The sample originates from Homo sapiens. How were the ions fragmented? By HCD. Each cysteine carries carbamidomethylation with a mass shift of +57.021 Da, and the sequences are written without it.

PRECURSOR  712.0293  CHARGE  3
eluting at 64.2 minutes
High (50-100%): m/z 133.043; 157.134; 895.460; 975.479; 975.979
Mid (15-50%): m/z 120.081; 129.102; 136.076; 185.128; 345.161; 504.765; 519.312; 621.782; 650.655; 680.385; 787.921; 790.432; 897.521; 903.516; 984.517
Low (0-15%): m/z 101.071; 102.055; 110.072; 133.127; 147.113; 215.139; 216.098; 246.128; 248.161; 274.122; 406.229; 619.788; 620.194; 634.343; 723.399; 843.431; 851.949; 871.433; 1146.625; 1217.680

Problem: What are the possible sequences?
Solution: ALCSQEDIADKLGVDISATK
Probability: 0.99

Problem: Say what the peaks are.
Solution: 101.071: immonium Q, 102.055: immonium E, 129.102: y1-H2O, 133.043: immonium C(cam), 147.113: y1, 157.134: a2, 185.128: b2, 216.098: SQ internal, 246.128: LC-CO internal, 248.161: y2, 274.122: LC internal, 345.161: b3, 406.229: y4, 519.312: y5, 634.343: y6, 650.655: y18 3+, 723.399: y14 2+, 787.921: y15 2+, 790.432: y8, 843.431: y16-NH3 2+, 851.949: y16 2+, 895.460: y17 2+, 903.516: y9, 975.479: y18 2+, 975.979: y18 2+ M+1, 1146.625: y11, 1217.680: y12